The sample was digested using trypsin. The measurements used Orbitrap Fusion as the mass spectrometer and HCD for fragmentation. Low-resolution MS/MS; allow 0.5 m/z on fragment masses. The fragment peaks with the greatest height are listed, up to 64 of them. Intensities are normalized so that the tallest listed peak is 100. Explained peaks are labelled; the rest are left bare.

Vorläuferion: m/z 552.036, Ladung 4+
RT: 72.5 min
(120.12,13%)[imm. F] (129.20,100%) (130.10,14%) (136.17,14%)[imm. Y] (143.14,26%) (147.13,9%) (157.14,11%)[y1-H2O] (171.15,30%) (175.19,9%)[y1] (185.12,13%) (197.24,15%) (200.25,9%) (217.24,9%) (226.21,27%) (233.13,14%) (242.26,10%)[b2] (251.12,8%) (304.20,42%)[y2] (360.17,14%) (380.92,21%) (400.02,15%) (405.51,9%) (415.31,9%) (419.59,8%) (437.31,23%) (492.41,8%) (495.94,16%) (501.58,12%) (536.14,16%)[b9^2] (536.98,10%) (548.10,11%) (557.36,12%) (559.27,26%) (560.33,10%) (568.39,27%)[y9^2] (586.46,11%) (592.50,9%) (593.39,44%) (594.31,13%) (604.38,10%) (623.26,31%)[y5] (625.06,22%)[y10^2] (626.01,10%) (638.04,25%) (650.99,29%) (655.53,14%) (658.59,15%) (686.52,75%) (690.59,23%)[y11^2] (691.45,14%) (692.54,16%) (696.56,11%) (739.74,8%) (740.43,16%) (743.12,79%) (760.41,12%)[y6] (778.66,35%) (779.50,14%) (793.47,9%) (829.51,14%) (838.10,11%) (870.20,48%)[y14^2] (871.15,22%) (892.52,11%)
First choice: KLPKPYVMLFDLHGM(ox)DER
Confidence: 99%
Elemental formula: C100H157N25O27S2; Matched intensity: 22%; Bond coverage: 9 of 17; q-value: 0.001; Neutral mass: 2204.115 Da